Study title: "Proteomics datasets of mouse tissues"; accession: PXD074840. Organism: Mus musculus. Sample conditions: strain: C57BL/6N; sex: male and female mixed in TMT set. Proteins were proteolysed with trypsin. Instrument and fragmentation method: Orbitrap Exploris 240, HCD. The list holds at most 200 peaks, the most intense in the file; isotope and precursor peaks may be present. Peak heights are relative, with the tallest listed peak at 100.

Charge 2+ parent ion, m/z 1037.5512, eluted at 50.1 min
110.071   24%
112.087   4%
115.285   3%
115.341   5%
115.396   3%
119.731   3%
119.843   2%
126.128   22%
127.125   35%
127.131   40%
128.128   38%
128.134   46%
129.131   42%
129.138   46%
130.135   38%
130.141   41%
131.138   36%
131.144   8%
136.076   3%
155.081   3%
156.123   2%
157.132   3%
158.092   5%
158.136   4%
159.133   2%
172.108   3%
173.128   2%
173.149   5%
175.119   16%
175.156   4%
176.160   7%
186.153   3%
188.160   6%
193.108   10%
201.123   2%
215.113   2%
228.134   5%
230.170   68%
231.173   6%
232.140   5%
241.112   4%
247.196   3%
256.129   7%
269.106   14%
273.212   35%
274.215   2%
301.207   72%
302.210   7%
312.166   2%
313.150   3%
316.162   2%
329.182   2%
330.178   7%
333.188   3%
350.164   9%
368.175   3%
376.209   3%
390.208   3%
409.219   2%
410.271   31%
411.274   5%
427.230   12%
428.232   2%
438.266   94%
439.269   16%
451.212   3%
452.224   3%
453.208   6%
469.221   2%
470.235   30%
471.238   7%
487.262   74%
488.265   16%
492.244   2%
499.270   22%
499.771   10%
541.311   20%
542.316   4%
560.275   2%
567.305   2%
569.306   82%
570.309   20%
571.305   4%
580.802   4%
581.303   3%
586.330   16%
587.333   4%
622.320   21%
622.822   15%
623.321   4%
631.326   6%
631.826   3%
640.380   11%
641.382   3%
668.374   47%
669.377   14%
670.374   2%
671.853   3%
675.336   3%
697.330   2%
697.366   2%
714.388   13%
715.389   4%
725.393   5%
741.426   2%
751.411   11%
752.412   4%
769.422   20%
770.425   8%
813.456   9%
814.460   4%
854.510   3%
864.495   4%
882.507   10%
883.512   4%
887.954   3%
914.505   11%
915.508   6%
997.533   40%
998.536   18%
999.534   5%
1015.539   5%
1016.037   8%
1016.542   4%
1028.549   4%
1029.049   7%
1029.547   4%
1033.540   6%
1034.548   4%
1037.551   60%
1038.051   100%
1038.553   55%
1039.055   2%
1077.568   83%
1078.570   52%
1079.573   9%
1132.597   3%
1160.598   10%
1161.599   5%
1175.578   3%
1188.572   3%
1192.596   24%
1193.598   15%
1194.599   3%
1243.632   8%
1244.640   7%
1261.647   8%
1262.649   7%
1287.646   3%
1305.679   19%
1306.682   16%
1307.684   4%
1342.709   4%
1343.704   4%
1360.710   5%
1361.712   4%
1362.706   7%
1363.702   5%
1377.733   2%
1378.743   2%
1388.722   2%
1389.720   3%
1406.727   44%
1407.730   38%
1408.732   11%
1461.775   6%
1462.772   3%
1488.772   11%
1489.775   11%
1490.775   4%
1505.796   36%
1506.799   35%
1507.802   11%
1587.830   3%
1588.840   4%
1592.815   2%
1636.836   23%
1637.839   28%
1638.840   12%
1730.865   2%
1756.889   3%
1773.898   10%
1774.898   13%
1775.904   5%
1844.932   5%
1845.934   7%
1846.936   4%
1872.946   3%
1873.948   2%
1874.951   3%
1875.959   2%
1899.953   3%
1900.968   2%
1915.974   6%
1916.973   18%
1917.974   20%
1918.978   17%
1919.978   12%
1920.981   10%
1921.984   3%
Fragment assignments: 110.071 is imm. H, 112.087 is imm. R-NH3, 126.128 is reporter, 127.125 is reporter, 127.131 is reporter, 128.128 is reporter, 128.134 is reporter, 129.131 is reporter, 129.138 is reporter, 130.135 is reporter, 130.141 is reporter, 131.138 is reporter, 131.144 is reporter, 136.076 is imm. Y, 155.081 is int(PG), 158.092 is y1-NH3, 173.128 is int(VT-CO), 175.119 is y1, 201.123 is int(VT), 215.113 is y2-NH3, 228.134 is int(VQ), 230.170 is intact tag, 231.173 is intact tag M+1, 232.140 is y2, 241.112 is int(HM-CO), 256.129 is int(PGT), 269.106 is int(HM), 273.212 is a1, 274.215 is a1 M+1, 301.207 is b1, 302.210 is b1 M+1, 313.150 is int(PGTG), 316.162 is y3-NH3, 329.182 is int(TVQ), 333.188 is y3, 368.175 is int(HMV), 390.208 is y4, 410.271 is a2, 411.274 is a2 M+1, 438.266 is b2, 439.269 is b2 M+1, 469.221 is int(HMVT), 470.235 is y5-NH3, 471.238 is y5-NH3 M+1, 487.262 is y5, 488.265 is y5 M+1, 492.244 is int(YTVQ), 541.311 is a3, 542.316 is a3 M+1, 569.306 is b3, 570.309 is b3 M+1, 580.802 is b8^2, 581.303 is b8^2 M+1, 586.330 is y6, 587.333 is y6 M+1, 622.320 is b9-H2O^2, 622.822 is b9-H2O^2 M+1, 623.321 is b9-H2O^2 M+2, 631.326 is b9^2, 631.826 is b9^2 M+1, 640.380 is a4, 641.382 is a4 M+1, 668.374 is b4, 669.377 is b4 M+1, 670.374 is b4 M+2, 671.853 is b10-H2O^2, 697.366 is y7-NH3, 714.388 is y7, 715.389 is y7 M+1, 741.426 is a5, 751.411 is b5-H2O, 752.412 is b5-H2O M+1, 769.422 is b5, 770.425 is b5 M+1, 813.456 is y8, 814.460 is y8 M+1, 854.510 is a6, 864.495 is b6-H2O, 882.507 is b6, 883.512 is b6 M+1, 914.505 is y9, 915.508 is y9 M+1, 997.533 is b7, 998.536 is b7 M+1, 999.534 is b7 M+2, 1028.549 is parent-H2O^2, 1029.049 is parent-H2O^2 M+1, 1029.547 is parent-H2O^2 M+2, 1037.551 is parent^2, 1038.051 is parent^2 M+1, 1038.553 is parent^2 M+2, 1039.055 is parent^2 M+3, 1077.568 is y10, 1078.570 is y10 M+1, 1079.573 is y10 M+2, 1132.597 is a8, 1160.598 is b8, 1161.599 is b8 M+1, 1175.578 is y11-NH3, 1192.596 is y11, 1193.598 is y11 M+1, 1194.599 is y11 M+2, 1243.632 is b9-H2O, 1244.640 is b9-H2O M+1, 1261.647 is b9, 1262.649 is b9 M+1, 1305.679 is y12, 1306.682 is y12 M+1, 1307.684 is y12 M+2, 1342.709 is b10-H2O, 1343.704 is b10-H2O M+1, 1360.710 is b10, 1361.712 is b10 M+1, 1362.706 is b10 M+2, 1363.702 is b10 M+3, 1388.722 is y13-H2O, 1389.720 is y13-H2O M+1, 1406.727 is y13, 1407.730 is y13 M+1, 1408.732 is y13 M+2, 1488.772 is b11, 1489.775 is b11 M+1, 1490.775 is b11 M+2, 1505.796 is y14, 1506.799 is y14 M+1, 1507.802 is y14 M+2, 1587.830 is b12, 1588.840 is b12 M+1, 1636.836 is y15, 1637.839 is y15 M+1, 1638.840 is y15 M+2, 1773.898 is y16, 1774.898 is y16 M+1, 1775.904 is y16 M+2
Sequences that fit:
- (tmt)-AHMVTLDYTVQVPGTGR 99%
Mods: a TMT 6/10/11-plex tag on the N-terminus
Molecular formula: C88[13C]4H149N24[15N]O27S
Residues whose order the peaks leave open: none